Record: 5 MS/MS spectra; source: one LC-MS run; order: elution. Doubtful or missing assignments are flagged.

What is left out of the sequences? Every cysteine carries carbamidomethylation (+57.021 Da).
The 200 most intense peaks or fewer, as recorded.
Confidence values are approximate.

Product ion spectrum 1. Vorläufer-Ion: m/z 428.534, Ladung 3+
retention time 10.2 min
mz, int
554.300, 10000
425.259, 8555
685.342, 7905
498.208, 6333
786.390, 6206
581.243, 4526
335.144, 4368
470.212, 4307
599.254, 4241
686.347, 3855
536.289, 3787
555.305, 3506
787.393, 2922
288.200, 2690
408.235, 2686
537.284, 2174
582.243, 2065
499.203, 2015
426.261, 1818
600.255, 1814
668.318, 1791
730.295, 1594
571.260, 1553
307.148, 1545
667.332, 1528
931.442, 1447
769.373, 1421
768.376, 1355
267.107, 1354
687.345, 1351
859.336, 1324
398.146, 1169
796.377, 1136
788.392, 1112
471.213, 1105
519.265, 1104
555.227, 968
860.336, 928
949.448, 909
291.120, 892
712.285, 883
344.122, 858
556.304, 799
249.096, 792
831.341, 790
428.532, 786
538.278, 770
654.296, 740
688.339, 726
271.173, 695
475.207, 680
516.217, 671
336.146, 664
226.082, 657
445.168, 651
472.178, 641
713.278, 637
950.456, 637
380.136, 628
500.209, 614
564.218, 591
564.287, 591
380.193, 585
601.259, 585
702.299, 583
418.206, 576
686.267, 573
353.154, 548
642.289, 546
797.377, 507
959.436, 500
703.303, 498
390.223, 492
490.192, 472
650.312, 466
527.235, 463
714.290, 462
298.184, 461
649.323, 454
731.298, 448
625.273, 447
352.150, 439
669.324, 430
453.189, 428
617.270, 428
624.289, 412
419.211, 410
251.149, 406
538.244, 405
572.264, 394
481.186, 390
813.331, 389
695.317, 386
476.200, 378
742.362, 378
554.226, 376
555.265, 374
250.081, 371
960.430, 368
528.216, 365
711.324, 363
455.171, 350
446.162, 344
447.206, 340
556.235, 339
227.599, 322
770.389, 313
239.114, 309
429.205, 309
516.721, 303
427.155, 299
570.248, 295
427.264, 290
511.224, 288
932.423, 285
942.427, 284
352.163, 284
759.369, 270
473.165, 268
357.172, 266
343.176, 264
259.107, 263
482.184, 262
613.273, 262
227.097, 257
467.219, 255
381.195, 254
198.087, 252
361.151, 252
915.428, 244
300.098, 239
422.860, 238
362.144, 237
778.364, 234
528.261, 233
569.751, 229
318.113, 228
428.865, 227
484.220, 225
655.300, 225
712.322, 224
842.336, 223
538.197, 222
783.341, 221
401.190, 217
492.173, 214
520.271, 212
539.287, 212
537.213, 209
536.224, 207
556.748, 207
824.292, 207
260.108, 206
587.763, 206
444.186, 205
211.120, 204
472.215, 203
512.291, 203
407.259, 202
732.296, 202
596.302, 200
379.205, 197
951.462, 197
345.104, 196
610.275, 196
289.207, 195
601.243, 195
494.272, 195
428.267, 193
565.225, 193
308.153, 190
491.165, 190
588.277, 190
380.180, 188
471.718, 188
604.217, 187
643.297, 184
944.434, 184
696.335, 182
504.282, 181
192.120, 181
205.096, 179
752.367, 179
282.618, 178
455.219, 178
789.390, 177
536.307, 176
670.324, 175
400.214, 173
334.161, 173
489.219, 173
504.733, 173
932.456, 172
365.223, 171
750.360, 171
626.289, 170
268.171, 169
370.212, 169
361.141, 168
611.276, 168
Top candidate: HTNYT(-h2o)MEHIR, probability 0.55; else HT(-h2o)NYTMEHIR, probability 0.15
Ion assignments, assuming the first:
  554.30 y4+
  425.26 y3+
  685.34 y5+
  498.21 b4-H2O+
  581.24 b5-H2O+
  335.14 b3-H2O+
  599.25 b5+
  686.35 y5+ M+1
  536.29 y4-H2O+
  555.31 y4+ M+1
  288.20 y2+
  408.24 y3-NH3+
  582.24 b5-H2O+ M+1
  426.26 y3+ M+1
  600.26 b5+ M+1
  668.32 y5-NH3+
  730.30 b6+
  571.26 a5+
  667.33 y5-H2O+
  931.44 y7+
  768.38 y6+
  267.11 internal-EH
  687.35 y5+ M+2
  859.34 b7+
  398.15 internal-MEH
  860.34 b7+ M+1
  712.29 b6-H2O+
  556.30 y4+ M+2
  249.10 internal-EH-H2O
  831.34 a7+
  428.53 precursor+++
  271.17 y2-NH3+
  516.22 b4+
  336.15 b3-H2O+ M+1
  380.14 internal-MEH-H2O
  380.19 internal-EHI
  601.26 b5+ M+2
  702.30 a6+
  353.15 b3+
  703.30 a6+ M+1
  490.19 b8-NH3++
  731.30 b6+ M+1
  669.32 y5-NH3+ M+1
  251.15 internal-HI
  572.26 a5+ M+1
  481.19 internal-T(-h2o)MEH
  239.11 b2+
  427.26 y3+ M+2
  343.18 y5++
  381.20 internal-EHI M+1
  361.15 internal-NYT(-h2o)
  422.86 precursor-NH3+++
  428.87 precursor+++ M+1
  211.12 a2+
  732.30 b6+ M+2
  670.32 y5-NH3+ M+2
  750.36 y6-H2O+

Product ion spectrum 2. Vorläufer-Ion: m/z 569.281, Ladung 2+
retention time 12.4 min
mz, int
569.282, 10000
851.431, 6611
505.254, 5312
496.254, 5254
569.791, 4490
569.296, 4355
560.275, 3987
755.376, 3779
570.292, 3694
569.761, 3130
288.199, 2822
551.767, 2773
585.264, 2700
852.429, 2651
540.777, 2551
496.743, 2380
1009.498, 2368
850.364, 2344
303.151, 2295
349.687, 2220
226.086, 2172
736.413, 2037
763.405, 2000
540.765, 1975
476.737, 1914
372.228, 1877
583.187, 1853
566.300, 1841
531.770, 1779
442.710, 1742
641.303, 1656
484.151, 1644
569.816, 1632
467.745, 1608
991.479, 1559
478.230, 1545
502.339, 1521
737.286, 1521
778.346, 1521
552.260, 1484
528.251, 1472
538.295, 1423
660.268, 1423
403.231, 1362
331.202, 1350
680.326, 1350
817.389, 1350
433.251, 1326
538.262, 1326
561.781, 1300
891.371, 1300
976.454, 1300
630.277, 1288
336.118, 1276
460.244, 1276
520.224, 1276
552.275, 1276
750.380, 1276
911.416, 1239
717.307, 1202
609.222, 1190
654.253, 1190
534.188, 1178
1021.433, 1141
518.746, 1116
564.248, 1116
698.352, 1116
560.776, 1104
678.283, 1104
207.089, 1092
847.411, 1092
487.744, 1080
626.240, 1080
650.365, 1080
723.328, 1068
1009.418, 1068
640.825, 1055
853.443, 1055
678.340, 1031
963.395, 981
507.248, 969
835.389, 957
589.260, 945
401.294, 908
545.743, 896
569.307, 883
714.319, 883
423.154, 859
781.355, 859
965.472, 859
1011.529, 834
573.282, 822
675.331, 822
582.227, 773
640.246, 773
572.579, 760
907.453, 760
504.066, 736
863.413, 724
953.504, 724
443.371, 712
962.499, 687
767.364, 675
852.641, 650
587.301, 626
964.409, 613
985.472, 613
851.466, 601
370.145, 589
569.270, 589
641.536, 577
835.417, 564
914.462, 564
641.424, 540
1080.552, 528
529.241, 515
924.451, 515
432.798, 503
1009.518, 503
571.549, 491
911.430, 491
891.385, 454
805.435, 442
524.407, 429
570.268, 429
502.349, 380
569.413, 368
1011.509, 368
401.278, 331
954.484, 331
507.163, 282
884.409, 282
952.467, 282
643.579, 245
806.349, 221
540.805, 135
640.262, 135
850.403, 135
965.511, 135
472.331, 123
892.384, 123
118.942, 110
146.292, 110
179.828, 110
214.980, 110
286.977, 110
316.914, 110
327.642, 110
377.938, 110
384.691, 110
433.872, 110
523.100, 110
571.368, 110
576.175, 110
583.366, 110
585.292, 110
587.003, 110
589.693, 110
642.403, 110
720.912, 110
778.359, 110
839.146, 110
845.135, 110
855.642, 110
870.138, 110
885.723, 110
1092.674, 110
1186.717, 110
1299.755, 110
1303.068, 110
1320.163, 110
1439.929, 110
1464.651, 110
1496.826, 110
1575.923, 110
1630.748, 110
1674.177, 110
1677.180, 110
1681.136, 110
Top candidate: GAGTDD(-h2o)HTLIR, probability 0.60; else GAGTDDHT(-h2o)LIR, probability 0.25; else GAGTD(-h2o)DHTLIR, probability 0.05
Ion assignments, assuming the first:
  569.28 precursor++
  851.43 y7+
  505.25 y9++
  496.25 y9-H2O++
  560.28 precursor-H2O++
  288.20 y2+
  852.43 y7+ M+1
  540.78 y10++
  496.74 y9-NH3++
  1009.50 y9+
  850.36 b9+
  736.41 y6+
  476.74 y8++
  531.77 y10-H2O++
  467.75 y8-H2O++
  991.48 y9-H2O+
  502.34 y4+
  737.29 b8+
  560.78 precursor-H2O++ M+1
  401.29 y3+
  1080.55 y10+
  952.47 y8+

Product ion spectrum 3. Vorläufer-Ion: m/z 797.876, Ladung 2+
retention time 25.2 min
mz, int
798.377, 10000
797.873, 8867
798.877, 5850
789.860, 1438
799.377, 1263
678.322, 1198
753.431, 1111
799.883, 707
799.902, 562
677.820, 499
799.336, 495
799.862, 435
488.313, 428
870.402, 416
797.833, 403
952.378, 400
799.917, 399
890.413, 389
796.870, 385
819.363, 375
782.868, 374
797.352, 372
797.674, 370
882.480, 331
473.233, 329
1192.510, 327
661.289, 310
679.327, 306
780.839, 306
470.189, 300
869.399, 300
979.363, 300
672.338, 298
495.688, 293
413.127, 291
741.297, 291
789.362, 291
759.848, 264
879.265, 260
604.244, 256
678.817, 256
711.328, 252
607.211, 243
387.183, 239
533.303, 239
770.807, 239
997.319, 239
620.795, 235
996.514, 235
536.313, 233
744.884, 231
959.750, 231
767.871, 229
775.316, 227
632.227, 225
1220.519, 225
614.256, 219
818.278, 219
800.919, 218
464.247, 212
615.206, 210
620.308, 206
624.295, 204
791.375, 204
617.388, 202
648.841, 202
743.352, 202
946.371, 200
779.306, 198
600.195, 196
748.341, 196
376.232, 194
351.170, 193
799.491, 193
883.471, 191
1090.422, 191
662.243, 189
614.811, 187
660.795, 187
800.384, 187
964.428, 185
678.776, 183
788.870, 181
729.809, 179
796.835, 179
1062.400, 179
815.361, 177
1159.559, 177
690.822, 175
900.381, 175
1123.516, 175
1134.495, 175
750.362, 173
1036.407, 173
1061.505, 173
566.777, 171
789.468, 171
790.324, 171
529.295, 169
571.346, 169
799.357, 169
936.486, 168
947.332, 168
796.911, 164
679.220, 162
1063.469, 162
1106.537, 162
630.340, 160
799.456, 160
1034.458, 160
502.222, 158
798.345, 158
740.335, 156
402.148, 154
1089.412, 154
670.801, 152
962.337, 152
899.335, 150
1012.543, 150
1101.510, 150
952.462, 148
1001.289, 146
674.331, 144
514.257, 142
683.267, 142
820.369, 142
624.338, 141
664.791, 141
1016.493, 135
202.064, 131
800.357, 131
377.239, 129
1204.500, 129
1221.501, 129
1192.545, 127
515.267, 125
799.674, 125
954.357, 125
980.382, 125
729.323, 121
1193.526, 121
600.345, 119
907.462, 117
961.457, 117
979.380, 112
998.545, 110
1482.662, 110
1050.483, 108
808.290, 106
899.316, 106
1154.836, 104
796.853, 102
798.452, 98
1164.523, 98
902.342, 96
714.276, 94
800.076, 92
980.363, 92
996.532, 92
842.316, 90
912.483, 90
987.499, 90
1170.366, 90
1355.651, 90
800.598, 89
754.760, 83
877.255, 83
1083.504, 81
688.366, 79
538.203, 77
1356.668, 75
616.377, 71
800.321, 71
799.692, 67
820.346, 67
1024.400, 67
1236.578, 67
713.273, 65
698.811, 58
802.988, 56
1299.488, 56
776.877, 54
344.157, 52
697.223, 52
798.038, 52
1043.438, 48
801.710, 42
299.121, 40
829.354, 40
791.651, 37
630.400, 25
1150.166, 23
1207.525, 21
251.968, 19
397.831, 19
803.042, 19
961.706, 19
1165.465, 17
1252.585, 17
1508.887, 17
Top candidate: (+26)-VDNDENEHQLSLR, probability 0.60
Ion assignments:
  798.38 precursor++ M+1
  797.87 precursor++
  798.88 precursor++ M+2
  799.38 precursor++ M+3
  753.43 y6+
  677.82 y11++
  488.31 y4+
  882.48 y7+
  1192.51 a10+
  470.19 b4+
  979.36 b8+
  789.36 precursor-NH3++
  620.80 y10++
  996.51 y8+
  1220.52 b10+
  1090.42 b9-NH3+
  788.87 precursor-H2O++
  1089.41 b9-H2O+
  962.34 b8-NH3+
  980.36 b8+ M+1
  842.32 b7+
  616.38 y5+
  713.27 b6+

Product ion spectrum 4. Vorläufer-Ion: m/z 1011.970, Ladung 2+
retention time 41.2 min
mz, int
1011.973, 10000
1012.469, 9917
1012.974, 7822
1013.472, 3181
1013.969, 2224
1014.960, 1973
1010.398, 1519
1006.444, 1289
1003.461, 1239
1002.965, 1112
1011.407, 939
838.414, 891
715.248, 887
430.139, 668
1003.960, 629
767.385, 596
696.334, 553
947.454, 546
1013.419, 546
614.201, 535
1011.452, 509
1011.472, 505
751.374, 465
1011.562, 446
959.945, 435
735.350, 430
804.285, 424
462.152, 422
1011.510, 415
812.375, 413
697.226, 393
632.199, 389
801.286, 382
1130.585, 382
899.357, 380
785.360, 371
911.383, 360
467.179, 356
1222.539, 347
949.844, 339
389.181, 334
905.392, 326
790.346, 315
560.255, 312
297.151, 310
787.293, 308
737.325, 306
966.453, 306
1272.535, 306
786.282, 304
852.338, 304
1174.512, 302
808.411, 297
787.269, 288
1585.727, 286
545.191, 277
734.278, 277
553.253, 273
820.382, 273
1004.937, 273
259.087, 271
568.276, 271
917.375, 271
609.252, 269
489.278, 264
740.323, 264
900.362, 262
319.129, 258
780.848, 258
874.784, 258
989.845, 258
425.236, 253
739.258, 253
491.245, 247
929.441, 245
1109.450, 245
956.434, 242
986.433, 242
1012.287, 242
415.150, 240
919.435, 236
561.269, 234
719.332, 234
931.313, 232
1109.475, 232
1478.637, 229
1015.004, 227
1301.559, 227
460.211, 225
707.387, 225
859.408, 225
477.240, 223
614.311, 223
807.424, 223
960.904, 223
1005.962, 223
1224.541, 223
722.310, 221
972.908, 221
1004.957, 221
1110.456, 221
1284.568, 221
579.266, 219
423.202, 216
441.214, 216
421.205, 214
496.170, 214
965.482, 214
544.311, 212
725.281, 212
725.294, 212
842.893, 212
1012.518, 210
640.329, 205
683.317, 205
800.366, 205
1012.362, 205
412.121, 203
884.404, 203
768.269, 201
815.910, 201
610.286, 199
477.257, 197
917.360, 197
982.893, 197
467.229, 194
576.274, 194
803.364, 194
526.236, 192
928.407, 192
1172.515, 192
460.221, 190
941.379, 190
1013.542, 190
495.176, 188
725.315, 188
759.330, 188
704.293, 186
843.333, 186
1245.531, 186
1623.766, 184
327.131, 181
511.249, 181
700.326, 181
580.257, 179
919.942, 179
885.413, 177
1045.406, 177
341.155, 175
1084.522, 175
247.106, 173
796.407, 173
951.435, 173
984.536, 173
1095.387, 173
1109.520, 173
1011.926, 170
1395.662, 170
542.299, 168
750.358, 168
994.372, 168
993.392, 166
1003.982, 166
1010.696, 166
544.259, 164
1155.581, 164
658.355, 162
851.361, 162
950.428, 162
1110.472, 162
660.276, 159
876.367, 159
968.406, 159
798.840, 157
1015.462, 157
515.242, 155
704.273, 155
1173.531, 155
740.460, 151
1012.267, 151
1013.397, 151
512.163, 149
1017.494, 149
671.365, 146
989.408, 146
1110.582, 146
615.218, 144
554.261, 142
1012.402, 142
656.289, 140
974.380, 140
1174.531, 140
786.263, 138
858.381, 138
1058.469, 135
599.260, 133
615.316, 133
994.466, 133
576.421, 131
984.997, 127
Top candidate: not identified

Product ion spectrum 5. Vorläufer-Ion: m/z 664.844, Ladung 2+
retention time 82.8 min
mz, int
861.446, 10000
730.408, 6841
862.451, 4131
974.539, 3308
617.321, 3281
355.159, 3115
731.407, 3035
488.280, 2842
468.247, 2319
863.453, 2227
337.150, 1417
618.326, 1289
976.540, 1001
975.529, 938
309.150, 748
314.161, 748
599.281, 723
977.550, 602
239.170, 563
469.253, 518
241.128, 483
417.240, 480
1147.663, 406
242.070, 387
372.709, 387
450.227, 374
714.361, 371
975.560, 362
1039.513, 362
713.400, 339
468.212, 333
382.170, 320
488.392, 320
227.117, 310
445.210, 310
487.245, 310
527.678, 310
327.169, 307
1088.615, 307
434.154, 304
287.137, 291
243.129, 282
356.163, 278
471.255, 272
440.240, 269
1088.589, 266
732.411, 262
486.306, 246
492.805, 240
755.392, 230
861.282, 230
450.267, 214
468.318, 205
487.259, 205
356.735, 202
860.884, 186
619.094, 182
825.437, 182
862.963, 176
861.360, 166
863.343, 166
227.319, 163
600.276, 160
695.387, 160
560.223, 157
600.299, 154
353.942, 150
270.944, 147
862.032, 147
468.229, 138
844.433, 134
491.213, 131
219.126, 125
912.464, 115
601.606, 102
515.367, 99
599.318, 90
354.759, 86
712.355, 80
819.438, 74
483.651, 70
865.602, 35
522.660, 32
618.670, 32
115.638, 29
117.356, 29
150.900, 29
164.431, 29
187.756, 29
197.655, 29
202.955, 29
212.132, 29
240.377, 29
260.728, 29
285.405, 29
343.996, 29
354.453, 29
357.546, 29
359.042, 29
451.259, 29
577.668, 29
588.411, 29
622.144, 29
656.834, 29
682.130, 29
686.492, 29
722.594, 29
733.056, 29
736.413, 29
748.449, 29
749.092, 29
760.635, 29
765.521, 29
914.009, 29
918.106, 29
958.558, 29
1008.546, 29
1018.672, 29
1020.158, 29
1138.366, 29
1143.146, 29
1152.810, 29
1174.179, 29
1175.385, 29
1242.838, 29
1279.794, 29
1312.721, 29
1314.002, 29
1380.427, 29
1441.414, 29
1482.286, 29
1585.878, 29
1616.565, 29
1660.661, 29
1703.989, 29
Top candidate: GN(-nh3)SIIMLEALER, probability 0.70
Ion assignments:
  861.45 y7+
  730.41 y6+
  862.45 y7+ M+1
  974.54 y8+
  617.32 y5+
  355.16 b4+
  731.41 y6+ M+1
  488.28 y4+
  468.25 b5+
  863.45 y7+ M+2
  337.15 b4-H2O+
  618.33 y5+ M+1
  599.28 b6+
  469.25 b5+ M+1
  417.24 y3+
  450.23 b5-H2O+
  445.21 internal-MLEA
  287.14 y2-NH3+
  356.16 b4+ M+1
  471.26 y4-NH3+
  732.41 y6+ M+2
  487.26 internal-IMLE
  600.30 y5-NH3+
  844.43 y7-NH3+
  599.32 y5-H2O+
  712.36 b7+

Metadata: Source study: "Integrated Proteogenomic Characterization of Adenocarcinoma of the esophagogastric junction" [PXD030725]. Taxonomy: Homo sapiens. Recorded for this sample: material: esophagogastric junction tissue. The peptides result from digestion with trypsin. For these measurements the instrument was autoflex.